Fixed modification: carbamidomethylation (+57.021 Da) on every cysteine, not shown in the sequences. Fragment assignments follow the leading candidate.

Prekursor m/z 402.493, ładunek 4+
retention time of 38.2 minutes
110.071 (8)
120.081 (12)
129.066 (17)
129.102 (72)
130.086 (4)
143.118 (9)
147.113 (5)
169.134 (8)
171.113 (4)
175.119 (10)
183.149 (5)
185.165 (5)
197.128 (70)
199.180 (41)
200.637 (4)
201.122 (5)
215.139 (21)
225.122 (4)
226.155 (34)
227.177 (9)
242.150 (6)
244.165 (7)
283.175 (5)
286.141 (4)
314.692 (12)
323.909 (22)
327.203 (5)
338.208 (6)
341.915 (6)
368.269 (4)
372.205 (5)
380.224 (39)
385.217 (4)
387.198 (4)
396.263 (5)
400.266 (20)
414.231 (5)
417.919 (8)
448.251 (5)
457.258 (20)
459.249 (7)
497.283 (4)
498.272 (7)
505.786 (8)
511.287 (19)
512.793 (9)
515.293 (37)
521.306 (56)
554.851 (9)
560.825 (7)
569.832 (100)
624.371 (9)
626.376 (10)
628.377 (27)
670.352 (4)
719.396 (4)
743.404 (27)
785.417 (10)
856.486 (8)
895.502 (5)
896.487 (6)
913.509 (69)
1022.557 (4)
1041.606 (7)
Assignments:
147.113	y1 +K
244.165	y2 +P
400.266	y3 +R
200.637	y3++
515.293	y4 +D
628.377	y5 +L
314.692	y5++
743.404	y6 +D
372.205	y6++
856.486	y7 +L
913.509	y8 +G
457.258	y8++
1041.606	y9 +K
521.306	y9++
569.832	y10++ +P
380.224	y10+++
626.376	y11++ +L
417.919	y11+++
129.102	y1-H2O
130.086	y1-NH3
226.155	y2-H2O
497.283	y4-H2O
498.272	y4-NH3
895.502	y8-H2O
896.487	y8-NH3
448.251	y8-H2O++
512.793	y9-NH3++
560.825	y10-H2O++
225.122	b2-H2O
338.208	b3-H2O
215.139	a2
143.118	int GL-CO
171.113	int GL
199.180	int II-CO
227.177	int II
283.175	int PKG
286.141	int GLD
385.217	int LDR
396.263	int LPKG
511.287	int PKGLD
624.371	int PKGLDL
Best match: EIILPKGLDLDRPK
Confidence in the match: almost certain, 99%
PTMs: none
Intensity explained: 76%
Precursor neutral mass: 1605.943 Da

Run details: Recorded for this sample: run type: standard. MS2 fragmentation method: HCD. Material: synthetic peptides.